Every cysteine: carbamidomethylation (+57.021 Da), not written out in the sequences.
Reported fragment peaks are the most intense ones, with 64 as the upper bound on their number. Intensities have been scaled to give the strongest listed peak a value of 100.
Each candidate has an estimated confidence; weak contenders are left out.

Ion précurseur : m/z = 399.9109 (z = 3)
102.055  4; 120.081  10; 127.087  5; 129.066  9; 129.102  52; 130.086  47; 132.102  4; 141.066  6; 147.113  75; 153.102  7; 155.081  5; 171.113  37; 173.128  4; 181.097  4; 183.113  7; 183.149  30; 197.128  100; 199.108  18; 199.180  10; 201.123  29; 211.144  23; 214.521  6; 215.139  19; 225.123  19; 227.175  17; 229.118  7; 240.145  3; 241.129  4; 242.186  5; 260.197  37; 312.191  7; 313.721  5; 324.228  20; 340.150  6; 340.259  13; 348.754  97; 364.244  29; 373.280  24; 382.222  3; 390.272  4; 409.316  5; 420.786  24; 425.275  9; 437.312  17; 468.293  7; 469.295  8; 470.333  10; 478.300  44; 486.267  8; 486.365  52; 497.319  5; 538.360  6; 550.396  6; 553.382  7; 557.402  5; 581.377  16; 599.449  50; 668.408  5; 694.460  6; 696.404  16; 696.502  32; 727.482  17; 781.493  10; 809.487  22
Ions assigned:
- 147.11: y1+
- 129.10: y1-H2O+
- 130.09: y1-NH3+
- 478.30: y8++
- 260.20: y2+
- 364.24: y6++
- 373.28: y3+
- 420.79: y7++
- 324.23: int PLL
- 215.14: a2+
- 225.12: b2-H2O+
- 727.48: y6+
- 470.33: y4+
- 486.27: int DLTR
- 469.30: y8-H2O++
- 468.29: int LTRP
- 340.15: b3-H2O+
- 242.19: y2-H2O+
- 313.72: y5++
- 102.06: a1+
ID: ELDLTRPLLK
How sure: 99%
Other contenders: none close
Mods: none
Calculated mass: 1196.7129 Da
Mass error: -1.7 ppm
Explained intensity: 38%
Measured neutral mass: 1196.711 Da
Order not fixed by the main ion series: E1-L2
Likely interfering peptide: TPILILK/2 at m/z 399.28, with b2+ 199.11, b3+ 312.19, b4+ 425.28, y4+ 486.37, b5+ 538.36, y5+ 599.45, y6+ 696.50

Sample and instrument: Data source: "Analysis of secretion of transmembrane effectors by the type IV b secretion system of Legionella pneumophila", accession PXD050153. Source species: Legionella pneumophila. Sucrose gradient membrane fractionation into 12 fractions, optional 8 M urea extraction, SDS-PAGE, in-gel trypsin/chymotrypsin digestion; Easy-nLC 1200 reversed phase 57 or 87 min gradient, Q Exactive HF data-dependent HCD. Protein digestion was performed with trypsin. Fragmentation | HCD.